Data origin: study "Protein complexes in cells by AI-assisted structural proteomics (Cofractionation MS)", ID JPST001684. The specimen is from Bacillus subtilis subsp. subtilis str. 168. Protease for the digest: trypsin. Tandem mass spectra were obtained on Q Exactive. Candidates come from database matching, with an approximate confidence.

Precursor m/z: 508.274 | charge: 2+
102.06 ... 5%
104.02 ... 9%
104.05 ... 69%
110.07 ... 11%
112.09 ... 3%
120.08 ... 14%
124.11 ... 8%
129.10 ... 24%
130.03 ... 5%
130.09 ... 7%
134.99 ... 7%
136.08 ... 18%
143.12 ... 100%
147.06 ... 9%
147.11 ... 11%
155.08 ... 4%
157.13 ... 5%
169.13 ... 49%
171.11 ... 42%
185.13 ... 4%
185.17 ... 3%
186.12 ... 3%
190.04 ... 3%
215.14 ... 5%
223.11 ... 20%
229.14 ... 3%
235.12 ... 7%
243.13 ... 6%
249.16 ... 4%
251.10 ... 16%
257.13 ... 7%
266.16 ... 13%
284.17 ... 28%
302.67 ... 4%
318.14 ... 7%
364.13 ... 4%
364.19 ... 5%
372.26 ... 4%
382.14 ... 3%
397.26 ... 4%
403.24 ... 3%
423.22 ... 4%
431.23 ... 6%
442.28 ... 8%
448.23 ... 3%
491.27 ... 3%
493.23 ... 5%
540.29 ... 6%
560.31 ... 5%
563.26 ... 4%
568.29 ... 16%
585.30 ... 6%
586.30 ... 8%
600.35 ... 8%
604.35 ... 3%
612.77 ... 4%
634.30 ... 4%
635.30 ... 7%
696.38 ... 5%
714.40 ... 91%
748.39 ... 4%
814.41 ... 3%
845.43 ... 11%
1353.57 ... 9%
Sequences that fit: {"GIMPGYIHK": 0.99}
Formula: C47H74N12O11S; Calculated mass: 1014.5321 Da; Matched intensity: 60%; Bond coverage: 6 of 8; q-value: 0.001; Species: Bacillus subtilis; Precursor neutral mass: 1014.533 Da
Peak annotations: y1 +K 147.11 | y2 +H 284.17 | y3 +I 397.26 | y4 +Y 560.31 | y6 +PG 714.40 | y7 +M 845.43 | y7(2+) 423.22 | b2 +GI 171.11 | y1-H2O 129.10 | y1-NH3 130.09 | y2-H2O 266.16 | a2 143.12 | PG internal 155.08 | PGY internal 318.14 | PGYI internal 431.23 | PGYIH internal 568.29 | immonium M 104.05 | immonium H 110.07 | immonium Y 136.08